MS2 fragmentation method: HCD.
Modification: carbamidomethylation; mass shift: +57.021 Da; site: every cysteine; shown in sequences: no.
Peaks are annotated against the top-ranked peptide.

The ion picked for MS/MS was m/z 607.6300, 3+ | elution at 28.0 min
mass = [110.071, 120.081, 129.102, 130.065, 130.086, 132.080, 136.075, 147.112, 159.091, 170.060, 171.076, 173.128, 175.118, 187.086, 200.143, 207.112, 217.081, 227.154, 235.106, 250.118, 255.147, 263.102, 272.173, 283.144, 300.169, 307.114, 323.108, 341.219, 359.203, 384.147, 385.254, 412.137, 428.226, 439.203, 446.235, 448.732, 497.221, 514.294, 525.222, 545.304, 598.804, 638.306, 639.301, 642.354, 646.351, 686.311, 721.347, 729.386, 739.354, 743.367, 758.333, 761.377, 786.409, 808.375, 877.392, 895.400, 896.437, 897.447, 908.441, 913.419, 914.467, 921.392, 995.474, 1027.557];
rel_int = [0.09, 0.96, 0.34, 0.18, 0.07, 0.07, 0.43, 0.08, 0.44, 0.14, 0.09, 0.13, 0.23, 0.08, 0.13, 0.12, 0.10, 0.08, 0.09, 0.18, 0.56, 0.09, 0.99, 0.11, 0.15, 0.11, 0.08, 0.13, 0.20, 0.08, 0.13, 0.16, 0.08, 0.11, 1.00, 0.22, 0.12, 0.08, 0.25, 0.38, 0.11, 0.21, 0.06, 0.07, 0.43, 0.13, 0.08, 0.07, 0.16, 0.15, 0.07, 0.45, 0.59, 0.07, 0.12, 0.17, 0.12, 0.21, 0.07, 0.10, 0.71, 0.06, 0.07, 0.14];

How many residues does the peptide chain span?
Residue count: 17.

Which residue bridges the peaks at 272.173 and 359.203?
Gap 87.030: serine (S), residue mass 87.032.

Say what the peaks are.
175.118 y1 +R | 272.173 y2 +P | 359.203 y3 +S | 446.235 y4 +S | 545.304 y5 +V | 646.351 y6 +T | 761.377 y7 +D | 908.441 y8 +F | 995.474 y9 +S | 412.137 b4 | 525.222 b5 +I | 638.306 b6 +L | 739.354 b7 +T | 913.419 b9 +SS | 255.147 y2-NH3 | 428.226 y4-H2O | 743.367 y7-H2O | 721.347 b7-H2O | 808.375 b8-H2O | 895.400 b9-H2O | 384.147 a4 | 207.112 internal SF-CO | 217.081 internal DT | 235.106 internal SF | 263.102 internal FD | 110.071 H immonium | 120.081 F immonium

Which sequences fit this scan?
1. CGGHILTSSFDTVSSPR (good, 90%)

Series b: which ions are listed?
b4, b5, b6, b7 and b9.

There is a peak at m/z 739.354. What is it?
For m/z 739.354, the assignment is b7: the first 7 residues (CGGHILT), charge 1+.

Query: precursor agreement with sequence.
Theoretical m/z = 607.6247, thus error = +8.7 ppm.

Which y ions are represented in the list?
y1, y2, y3, y4, y5, y6, y7, y8 and y9.